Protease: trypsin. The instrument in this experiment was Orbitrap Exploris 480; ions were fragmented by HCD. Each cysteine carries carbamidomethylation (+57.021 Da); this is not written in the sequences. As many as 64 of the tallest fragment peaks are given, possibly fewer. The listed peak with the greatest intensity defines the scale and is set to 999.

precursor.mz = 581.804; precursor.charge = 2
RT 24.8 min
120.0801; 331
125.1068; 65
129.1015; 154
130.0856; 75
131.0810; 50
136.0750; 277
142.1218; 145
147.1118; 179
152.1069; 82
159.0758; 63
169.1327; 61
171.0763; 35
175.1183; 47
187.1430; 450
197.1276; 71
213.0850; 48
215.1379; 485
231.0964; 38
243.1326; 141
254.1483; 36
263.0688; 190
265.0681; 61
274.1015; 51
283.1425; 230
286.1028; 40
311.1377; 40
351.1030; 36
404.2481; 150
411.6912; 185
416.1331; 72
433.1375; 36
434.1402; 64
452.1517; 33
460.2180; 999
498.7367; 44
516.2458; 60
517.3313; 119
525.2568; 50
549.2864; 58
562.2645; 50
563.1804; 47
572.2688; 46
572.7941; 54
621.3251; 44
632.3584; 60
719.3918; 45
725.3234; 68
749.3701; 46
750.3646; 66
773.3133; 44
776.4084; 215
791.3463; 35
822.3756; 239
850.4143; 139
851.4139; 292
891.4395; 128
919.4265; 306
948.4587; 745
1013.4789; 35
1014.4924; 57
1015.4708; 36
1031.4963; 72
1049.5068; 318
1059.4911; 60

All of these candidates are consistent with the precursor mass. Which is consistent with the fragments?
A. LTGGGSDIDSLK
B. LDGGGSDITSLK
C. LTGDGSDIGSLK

C, which is LTGDGSDIGSLK. Count the b and y ions that match: 6 for A, 3 for B and 11 for C.

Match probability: 0.90
Peak assignments:
y10 948.4587
b2 215.1379
a2 187.1430
y11 1049.5068
y8 776.4084
y1 147.1118
y1-H2O 129.1015
y4 404.2481
y9 891.4395
y5 517.3313
y1-NH3 130.0856
y11-H2O 1031.4963
b2-H2O 197.1276
y6 632.3584
y11-H2O++ 516.2458
p-H2O++ 572.7941
int(TGD) 274.1015
y11++ 525.2568
y7 719.3918
b3-H2O 254.1483